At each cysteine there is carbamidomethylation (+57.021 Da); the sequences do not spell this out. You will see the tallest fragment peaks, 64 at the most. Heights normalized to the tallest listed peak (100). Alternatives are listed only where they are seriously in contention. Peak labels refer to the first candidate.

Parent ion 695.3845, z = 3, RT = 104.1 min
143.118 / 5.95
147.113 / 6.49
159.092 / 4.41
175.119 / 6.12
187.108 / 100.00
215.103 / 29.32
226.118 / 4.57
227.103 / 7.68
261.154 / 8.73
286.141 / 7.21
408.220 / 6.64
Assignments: 187.11 = a2; 215.10 = b2; 261.15 = y2; 227.10 = int(PE); 286.14 = int(LGD); 408.22 = y3; 147.11 = y1
Shortlist:
1. DVLGDVGVRDLPEIVVFNK: uncertain, 60%
2. another sequence or form: uncertain, 40%

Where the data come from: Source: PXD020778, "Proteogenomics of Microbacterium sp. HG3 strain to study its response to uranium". The sample is from Microbacterium sp. Conditions of this sample: strain: HG3. For digestion, trypsin was used. The peptides were measured on Q Exactive HF.